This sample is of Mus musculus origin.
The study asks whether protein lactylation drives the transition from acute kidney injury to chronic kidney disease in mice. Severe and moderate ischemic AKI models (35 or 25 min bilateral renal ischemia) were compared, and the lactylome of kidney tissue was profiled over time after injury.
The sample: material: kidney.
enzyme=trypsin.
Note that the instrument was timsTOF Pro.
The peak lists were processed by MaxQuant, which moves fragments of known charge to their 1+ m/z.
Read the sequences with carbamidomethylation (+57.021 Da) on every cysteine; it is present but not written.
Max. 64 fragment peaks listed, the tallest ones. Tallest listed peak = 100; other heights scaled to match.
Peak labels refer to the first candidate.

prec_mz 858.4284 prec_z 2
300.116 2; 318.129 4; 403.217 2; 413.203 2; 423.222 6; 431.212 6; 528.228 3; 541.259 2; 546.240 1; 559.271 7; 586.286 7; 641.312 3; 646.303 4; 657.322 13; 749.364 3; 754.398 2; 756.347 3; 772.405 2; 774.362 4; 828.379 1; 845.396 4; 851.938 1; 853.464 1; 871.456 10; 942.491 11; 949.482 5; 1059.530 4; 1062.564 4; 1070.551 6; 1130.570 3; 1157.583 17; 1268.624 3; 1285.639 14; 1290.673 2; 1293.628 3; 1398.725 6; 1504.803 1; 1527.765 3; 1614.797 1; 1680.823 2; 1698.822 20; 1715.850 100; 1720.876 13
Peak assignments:
y3 423.222
y4 586.286
y5 657.322
y6 871.456
y7 942.491
y8 1070.551
y9 1157.583
y10 1285.639
y11 1398.725
y12 1527.765
y13 1614.797
b3 318.129
b4 431.212
b5 559.271
b6 646.303
b7 774.362
b8 845.396
b9 1059.530
b10 1130.570
b11 1293.628
y10-NH3 1268.624
b3-H2O 300.116
b4-H2O 413.203
b5-H2O 541.259
b7-H2O 756.347
b8-NH3 828.379
a4 403.217
precursor 1715.850
Matches:
  TSEIQSQAK(+86.04)AYFEK - 90%
Elemental formula: C76H118N18O27
Precursor mass error: +0.5 ppm
Cleavages seen: 11 of 13
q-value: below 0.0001
Organism: Mus musculus